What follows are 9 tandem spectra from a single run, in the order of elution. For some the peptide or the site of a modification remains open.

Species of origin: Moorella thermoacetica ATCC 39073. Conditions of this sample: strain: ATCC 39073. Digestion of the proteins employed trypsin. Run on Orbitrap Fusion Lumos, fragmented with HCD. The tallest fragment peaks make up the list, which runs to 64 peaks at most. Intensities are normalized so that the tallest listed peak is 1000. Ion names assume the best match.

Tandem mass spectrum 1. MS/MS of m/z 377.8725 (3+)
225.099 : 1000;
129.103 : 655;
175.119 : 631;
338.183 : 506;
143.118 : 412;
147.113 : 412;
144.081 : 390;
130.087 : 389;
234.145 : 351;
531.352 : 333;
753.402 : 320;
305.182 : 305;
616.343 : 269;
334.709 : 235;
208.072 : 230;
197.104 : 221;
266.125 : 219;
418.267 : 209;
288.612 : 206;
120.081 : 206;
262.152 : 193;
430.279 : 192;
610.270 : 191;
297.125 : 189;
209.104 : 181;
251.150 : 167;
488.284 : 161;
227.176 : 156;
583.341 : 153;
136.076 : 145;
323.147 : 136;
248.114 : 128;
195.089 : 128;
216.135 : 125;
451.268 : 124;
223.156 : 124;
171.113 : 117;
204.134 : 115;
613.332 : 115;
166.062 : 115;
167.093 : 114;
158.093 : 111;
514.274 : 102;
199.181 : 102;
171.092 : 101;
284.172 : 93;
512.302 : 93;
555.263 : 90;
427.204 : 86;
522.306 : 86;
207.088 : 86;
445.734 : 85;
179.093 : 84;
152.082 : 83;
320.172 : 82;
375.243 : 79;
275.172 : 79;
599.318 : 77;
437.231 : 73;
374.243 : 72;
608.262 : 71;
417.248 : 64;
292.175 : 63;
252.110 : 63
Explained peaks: y(1) (175.119) | y(3) (417.248) | y(4) (488.284) | y(5) (616.343) | y(6) (753.402) | y(7)++ (445.734) | b(2) (171.113) | y(1)-NH3 (158.093) | y(5)-NH3 (599.318) | a(2) (143.118)
Match: LGAHHQALER
Match confidence: confident, 99%
Mods: none | Cleavages seen: 7 of 9
Apparently also in the isolation window: SHLLASK, 2+, precursor 378.22. Ions: y(1) (147.113) | b(2) (225.099) | y(2) (234.145) | y(3) (305.182) | b(3) (338.183) | y(4) (418.267) | b(4) (451.268) | b(5) (522.306) | y(5) (531.352)

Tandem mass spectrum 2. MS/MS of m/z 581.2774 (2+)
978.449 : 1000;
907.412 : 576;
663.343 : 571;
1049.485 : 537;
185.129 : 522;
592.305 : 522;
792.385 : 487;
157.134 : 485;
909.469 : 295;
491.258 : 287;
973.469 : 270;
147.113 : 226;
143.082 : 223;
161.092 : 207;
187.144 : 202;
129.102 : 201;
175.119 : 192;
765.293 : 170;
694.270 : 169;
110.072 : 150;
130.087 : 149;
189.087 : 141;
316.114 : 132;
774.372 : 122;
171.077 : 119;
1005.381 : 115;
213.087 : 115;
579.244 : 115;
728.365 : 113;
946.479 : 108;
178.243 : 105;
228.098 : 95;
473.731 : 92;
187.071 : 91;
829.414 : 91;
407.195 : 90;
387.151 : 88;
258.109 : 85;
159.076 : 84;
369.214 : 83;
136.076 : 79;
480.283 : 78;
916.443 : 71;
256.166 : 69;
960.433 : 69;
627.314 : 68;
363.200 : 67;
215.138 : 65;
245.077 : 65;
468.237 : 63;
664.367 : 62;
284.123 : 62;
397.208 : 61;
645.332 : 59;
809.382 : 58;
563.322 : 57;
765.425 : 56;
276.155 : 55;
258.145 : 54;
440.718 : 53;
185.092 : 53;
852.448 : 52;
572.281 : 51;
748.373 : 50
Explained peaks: -
Match: no peptide assigned

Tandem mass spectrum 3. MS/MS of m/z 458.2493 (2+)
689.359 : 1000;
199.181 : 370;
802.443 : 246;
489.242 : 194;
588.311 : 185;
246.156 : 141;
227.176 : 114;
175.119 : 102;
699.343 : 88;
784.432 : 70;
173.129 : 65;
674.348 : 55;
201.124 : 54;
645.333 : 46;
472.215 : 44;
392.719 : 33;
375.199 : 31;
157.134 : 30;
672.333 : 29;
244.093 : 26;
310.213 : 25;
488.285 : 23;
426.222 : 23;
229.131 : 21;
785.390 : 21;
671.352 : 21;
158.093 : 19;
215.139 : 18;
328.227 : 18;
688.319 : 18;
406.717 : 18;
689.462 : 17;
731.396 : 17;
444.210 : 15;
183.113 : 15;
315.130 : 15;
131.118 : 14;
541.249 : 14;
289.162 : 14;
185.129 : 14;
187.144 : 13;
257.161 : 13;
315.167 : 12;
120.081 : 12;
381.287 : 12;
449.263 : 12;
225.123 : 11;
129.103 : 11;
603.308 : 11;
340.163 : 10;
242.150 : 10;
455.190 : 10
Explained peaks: y(1) (175.119) | y(2) (246.156) | y(3) (375.199) | y(4) (488.285) | y(5) (603.308) | y(6) (674.348) | b(2) (242.150) | y(1)-NH3 (158.093) | y(2)-NH3 (229.131) | b(2)-NH3 (225.123)
Match: LQADLEAR
Match confidence: probable, 90%
Mods: none | Cleavages seen: 6 of 7
Apparently also in the isolation window: ILTVNEAR, 2+, precursor 458.27. Ions: b(2) (227.176) | y(4) (489.242) | y(5) (588.311) | y(6) (689.359) | y(7) (802.443)

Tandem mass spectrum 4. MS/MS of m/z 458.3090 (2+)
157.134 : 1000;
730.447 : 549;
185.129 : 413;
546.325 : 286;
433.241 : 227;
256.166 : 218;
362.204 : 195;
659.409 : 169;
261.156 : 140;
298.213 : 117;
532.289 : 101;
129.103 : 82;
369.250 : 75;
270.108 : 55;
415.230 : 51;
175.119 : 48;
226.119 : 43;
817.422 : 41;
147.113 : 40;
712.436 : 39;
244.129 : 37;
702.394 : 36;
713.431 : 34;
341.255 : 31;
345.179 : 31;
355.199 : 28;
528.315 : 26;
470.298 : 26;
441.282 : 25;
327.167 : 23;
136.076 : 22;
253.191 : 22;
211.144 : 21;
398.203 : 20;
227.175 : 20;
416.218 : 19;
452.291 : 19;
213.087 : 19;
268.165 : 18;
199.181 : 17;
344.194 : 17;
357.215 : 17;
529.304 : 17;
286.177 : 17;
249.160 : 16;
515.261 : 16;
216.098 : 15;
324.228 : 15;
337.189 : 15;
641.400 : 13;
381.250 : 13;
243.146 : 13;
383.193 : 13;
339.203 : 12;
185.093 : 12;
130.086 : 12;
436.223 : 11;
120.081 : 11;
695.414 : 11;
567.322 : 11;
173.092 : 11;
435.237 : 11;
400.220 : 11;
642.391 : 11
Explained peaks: y(1) (147.113) | b(3) (415.230) | b(4) (528.315) | b(5) (641.400) | y(1)-H2O (129.103) | y(1)-NH3 (130.086) | b(3)-NH3 (398.203)
Match: (+42.01)-MLKLLKK
Match confidence: unlikely, 35%
Apparently also in the isolation window: AIALLATNK, 2+, precursor 457.79. Ions: b(2) (185.129) | b(3) (256.166) | y(2) (261.156) | y(3) (362.204) | b(4) (369.250) | y(4) (433.241) | y(5) (546.325) | y(6) (659.409) | y(7) (730.447)

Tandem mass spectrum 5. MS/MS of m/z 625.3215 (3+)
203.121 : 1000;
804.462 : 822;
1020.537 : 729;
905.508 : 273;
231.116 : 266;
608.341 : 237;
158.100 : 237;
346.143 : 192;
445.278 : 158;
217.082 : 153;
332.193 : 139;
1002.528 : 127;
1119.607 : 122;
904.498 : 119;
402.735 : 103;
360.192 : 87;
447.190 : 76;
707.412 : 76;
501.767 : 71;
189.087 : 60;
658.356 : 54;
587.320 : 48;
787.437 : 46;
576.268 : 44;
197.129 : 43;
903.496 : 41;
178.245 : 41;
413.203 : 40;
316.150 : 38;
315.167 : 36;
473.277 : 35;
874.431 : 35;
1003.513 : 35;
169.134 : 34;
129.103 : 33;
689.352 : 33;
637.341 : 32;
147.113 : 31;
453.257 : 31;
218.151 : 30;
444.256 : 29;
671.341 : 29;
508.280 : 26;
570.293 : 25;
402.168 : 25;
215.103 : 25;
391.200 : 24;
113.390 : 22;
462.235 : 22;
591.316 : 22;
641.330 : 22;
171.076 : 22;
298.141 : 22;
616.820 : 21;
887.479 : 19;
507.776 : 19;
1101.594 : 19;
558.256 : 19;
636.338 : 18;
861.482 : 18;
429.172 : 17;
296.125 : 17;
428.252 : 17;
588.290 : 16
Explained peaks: -
Match: unassigned
Part of the spectrum fits: MVDTPVYLNAK, 2+, precursor 625.83. Ions: y(1) (147.113) | y(2) (218.151) | b(2) (231.116) | y(3) (332.193) | b(3) (346.143) | y(4) (445.278) | b(4) (447.190) | y(5) (608.341) | y(6) (707.412) | y(7) (804.462) | y(8) (905.508) | y(9) (1020.537) | y(10) (1119.607)

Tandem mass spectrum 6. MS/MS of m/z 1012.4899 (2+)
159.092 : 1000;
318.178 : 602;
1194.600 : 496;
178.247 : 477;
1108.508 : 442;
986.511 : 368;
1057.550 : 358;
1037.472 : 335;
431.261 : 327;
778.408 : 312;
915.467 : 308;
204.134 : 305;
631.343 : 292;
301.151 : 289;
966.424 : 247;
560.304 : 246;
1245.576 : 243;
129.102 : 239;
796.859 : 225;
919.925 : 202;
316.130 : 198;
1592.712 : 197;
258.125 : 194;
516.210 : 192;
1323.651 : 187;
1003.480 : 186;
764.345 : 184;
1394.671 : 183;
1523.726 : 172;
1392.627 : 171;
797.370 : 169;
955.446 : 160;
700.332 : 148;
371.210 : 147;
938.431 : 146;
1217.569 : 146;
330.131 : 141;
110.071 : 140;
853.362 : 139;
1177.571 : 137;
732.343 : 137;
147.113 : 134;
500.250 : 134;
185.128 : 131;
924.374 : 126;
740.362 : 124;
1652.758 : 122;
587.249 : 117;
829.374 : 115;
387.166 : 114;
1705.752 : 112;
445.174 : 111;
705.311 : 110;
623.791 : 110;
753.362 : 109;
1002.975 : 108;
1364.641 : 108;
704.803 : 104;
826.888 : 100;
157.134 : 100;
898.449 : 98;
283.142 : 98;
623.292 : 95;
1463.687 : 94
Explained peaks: -
Match: none found

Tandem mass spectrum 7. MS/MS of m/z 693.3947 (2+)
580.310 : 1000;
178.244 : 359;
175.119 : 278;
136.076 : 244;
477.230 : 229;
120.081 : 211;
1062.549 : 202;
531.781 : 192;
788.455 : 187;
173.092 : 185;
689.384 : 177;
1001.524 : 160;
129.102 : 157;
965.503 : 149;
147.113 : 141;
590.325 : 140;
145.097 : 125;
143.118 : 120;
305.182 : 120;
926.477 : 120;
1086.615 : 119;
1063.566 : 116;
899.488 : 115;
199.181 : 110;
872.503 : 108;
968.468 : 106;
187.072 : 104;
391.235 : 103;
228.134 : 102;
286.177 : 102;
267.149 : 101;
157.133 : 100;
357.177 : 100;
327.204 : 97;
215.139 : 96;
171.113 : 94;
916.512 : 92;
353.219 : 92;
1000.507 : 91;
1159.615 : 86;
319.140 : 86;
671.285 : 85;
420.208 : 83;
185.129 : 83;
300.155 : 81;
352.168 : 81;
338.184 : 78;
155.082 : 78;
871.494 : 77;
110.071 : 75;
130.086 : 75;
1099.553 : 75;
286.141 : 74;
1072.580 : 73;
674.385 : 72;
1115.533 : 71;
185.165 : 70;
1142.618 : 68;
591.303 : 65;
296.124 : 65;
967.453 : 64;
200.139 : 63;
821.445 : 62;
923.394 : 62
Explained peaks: y(1) (175.119) | y(6) (674.385) | y(7) (821.445) | y(9) (965.503) | y(10) (1062.549) | y(10)++ (531.781) | y(11) (1159.615) | y(11)++ (580.310) | a(2) (199.181) | int. ALD (300.155) | imm F (120.081)
Match: LIPPGSFTVALDR
Match confidence: probable, 95%
Mods: none | Cleavages seen: 6 of 12 | Protein match: Ribosomal RNA large subunit methyltransferase H (rlmH, A0A1D7XEP0)

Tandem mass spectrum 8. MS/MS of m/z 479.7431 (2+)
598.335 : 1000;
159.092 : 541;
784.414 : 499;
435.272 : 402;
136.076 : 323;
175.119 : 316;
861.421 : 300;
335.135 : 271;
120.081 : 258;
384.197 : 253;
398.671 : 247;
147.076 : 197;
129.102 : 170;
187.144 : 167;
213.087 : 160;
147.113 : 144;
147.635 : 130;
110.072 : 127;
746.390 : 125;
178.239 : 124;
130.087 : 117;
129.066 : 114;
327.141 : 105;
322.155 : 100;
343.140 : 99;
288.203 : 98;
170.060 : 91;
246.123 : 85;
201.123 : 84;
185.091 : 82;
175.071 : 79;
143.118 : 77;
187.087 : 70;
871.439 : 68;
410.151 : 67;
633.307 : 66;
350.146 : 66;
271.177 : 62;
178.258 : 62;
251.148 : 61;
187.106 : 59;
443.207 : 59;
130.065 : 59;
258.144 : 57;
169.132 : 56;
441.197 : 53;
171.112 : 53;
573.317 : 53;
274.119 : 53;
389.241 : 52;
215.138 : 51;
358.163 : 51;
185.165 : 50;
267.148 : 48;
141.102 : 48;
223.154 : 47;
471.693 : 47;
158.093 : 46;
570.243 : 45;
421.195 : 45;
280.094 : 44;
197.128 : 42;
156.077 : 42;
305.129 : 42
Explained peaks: -
Match: unassigned

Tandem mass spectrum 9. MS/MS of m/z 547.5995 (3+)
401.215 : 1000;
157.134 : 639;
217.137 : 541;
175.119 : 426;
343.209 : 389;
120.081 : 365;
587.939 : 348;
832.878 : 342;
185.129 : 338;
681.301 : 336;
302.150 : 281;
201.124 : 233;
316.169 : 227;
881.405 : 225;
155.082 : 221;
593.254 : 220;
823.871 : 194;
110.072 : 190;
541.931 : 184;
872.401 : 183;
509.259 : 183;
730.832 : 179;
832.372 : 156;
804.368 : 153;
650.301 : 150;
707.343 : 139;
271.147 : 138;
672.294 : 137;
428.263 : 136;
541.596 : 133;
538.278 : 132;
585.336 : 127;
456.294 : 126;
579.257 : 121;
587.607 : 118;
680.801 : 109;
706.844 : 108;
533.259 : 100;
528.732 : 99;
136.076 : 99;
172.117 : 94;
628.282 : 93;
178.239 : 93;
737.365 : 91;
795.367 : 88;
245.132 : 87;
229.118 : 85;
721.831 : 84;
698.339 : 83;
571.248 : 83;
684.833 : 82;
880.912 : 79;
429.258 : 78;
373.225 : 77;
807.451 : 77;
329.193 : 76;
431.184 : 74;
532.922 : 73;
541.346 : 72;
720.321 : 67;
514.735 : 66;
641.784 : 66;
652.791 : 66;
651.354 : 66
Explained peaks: -
Match: unassigned